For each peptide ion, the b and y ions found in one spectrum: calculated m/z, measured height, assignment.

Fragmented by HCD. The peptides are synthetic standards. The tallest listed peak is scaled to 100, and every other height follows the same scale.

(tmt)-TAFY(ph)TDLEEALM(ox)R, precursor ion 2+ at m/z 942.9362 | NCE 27
175.119 = 44 "y1"
322.154 = 10 "y2"
331.218 = 68 "b1"
402.255 = 65 "b2"
435.238 = 10 "y3"
506.276 = 45 "y4"
549.323 = 19 "b3"
635.318 = 46 "y5"
764.361 = 21 "y6"
877.445 = 87 "y7"
1008.428 = 100 "b6"
1121.512 = 18 "b7"
1250.554 = 24 "b8"
1379.597 = 30 "b9"
1483.617 = 17 "y11"
1554.655 = 21 "y12"
1563.718 = 18 "b11"

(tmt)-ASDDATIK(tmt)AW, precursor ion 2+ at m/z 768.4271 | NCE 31
301.207 = 24 "b1"
388.239 = 11 "b2"
503.266 = 52 "b3"
618.293 = 77 "b4"
630.864 = 100 "b8++"
633.392 = 42 "y3"
666.382 = 90 "b9++"
689.330 = 16 "b5"
790.378 = 33 "b6"
847.524 = 17 "y5"
903.462 = 38 "b7"
918.561 = 62 "y6"
1033.588 = 48 "y7"
1148.615 = 11 "y8"
1235.647 = 30 "y9"

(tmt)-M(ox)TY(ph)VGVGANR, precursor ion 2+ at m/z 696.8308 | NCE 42
175.119 = 100 "y1"
289.162 = 28 "y2"
360.199 = 20 "y3"
377.206 = 13 "b1"
417.220 = 59 "y4"
478.253 = 5 "b2"
516.289 = 20 "y5"
573.310 = 40 "y6"
672.379 = 21 "y7"
721.283 = 7 "b3"
820.351 = 4 "b4"
877.373 = 12 "b5"
915.408 = 71 "y8"
976.441 = 3 "b6"
1016.456 = 23 "y9"
1033.463 = 2 "b7"

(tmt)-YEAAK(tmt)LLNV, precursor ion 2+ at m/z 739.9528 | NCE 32
232.129 = 6 "y2"
345.213 = 3 "y3"
393.234 = 23 "b1"
511.308 = 37 "b5++"
522.276 = 31 "b2"
567.850 = 72 "b6++"
593.313 = 12 "b3"
624.392 = 100 "b7++"
664.350 = 10 "b4"
681.413 = 76 "b8++"
815.555 = 10 "y5"
886.592 = 9 "y6"
957.629 = 15 "y7"
1021.608 = 2 "b5"
1086.672 = 13 "y8"

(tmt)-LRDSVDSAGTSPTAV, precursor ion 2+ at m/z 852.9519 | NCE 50
118.086 = 22 "y1"
189.123 = 26 "y2"
290.171 = 10 "y3"
343.254 = 60 "b1"
387.224 = 8 "y4"
499.355 = 32 "b2"
501.775 = 52 "b7++"
537.293 = 26 "b8++"
565.804 = 36 "b9++"
614.382 = 30 "b3"
616.328 = 4 "b10++"
701.414 = 14 "b4"
800.483 = 18 "b5"
915.510 = 100 "b6"
1002.542 = 14 "b7"
1073.579 = 4 "b8"
1130.600 = 12 "b9"

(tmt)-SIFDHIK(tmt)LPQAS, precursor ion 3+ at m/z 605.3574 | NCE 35
106.050 = 3 "y1"
177.087 = 2 "y2"
305.146 = 4 "y3"
317.202 = 7 "b1"
402.198 = 42 "y4"
415.224 = 84 "b5++"
430.286 = 12 "b2"
471.766 = 13 "b6++"
515.282 = 9 "y5"
561.845 = 6 "y8++"
650.395 = 84 "b7++"
692.382 = 100 "b4"
706.937 = 31 "b8++"
829.441 = 20 "b5"
872.540 = 21 "y6"
942.525 = 5 "b6"
985.624 = 6 "y7"

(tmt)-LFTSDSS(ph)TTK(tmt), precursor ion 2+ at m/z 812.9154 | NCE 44
343.254 = 100 "b1"
376.276 = 45 "y1"
477.323 = 19 "y2"
490.323 = 38 "b2"
578.371 = 10 "y3"
591.370 = 14 "b3"
678.402 = 5 "b4"
793.429 = 29 "b5"
880.461 = 4 "b6"

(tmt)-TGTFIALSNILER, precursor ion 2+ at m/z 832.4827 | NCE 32
175.119 = 100 "y1"
304.162 = 8 "y2"
331.218 = 47 "b1"
388.239 = 19 "b2"
417.246 = 9 "y3"
489.287 = 35 "b3"
530.330 = 6 "y4"
636.355 = 43 "b4"
644.373 = 7 "y5"
731.405 = 20 "y6"
749.440 = 48 "b5"
820.477 = 43 "b6"
844.489 = 17 "y7"
915.526 = 44 "y8"
933.561 = 24 "b7"
1020.593 = 10 "b8"
1028.610 = 22 "y9"
1134.636 = 17 "b9"
1175.678 = 18 "y10"
1247.720 = 14 "b10"
1276.726 = 8 "y11"
1333.747 = 28 "y12"
1360.804 = 8 "b11"
1489.846 = 20 "b12"

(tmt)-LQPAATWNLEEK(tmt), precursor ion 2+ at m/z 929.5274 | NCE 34
343.254 = 64 "b1"
376.276 = 47 "y1"
471.313 = 100 "b2"
505.318 = 31 "y2"
634.361 = 17 "y3"
639.403 = 11 "b4"
710.440 = 14 "b5"
747.445 = 11 "y4"
861.488 = 19 "y5"
1047.567 = 8 "y6"
1148.615 = 14 "y7"
1219.652 = 11 "y8"
1224.694 = 6 "b9"
1387.742 = 53 "y10"

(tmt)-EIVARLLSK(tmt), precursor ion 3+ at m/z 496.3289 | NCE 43
359.213 = 49 "b1"
376.276 = 29 "y1"
399.755 = 33 "b5++"
456.297 = 5 "b6++"
458.811 = 4 "y6++"
463.308 = 100 "y2"
472.297 = 63 "b2"
508.345 = 9 "y7++"
512.839 = 5 "b7++"
556.355 = 4 "b8++"
564.887 = 32 "y8++"
571.365 = 59 "b3"
576.392 = 45 "y3"
642.402 = 23 "b4"
689.476 = 30 "y4"
916.614 = 1 "y6"
1111.704 = 1 "b8"

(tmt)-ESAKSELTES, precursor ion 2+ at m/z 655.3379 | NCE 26
235.092 = 16 "y2"
336.140 = 51 "y3"
431.229 = 20 "b6++"
449.224 = 17 "y4"
487.771 = 33 "b7++"
538.295 = 55 "b8++"
578.267 = 8 "y5"
602.817 = 92 "b9++"
645.377 = 32 "b4"
732.409 = 7 "b5"
861.452 = 62 "b6"
974.536 = 100 "b7"
1075.583 = 44 "b8"

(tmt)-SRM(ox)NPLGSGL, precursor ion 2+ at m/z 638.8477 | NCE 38
132.102 = 46 "y1"
189.123 = 100 "y2"
276.155 = 32 "y3"
317.202 = 11 "b1"
333.177 = 21 "y4"
416.221 = 32 "b5++"
446.261 = 7 "y5"
472.763 = 50 "b6++"
501.274 = 46 "b7++"
543.314 = 75 "y6"
544.790 = 32 "b8++"
573.300 = 32 "b9++"
620.339 = 4 "b3"
657.357 = 11 "y7"
734.382 = 11 "b4"
944.518 = 7 "b6"
1001.540 = 7 "b7"
1088.572 = 4 "b8"

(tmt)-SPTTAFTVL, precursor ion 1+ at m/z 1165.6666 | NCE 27
317.202 = 33 "b1"
515.303 = 15 "b3"
616.350 = 29 "b4"
687.387 = 72 "b5"
834.456 = 79 "b6"
849.472 = 26 "y8"
935.504 = 83 "b7"
1034.572 = 100 "b8"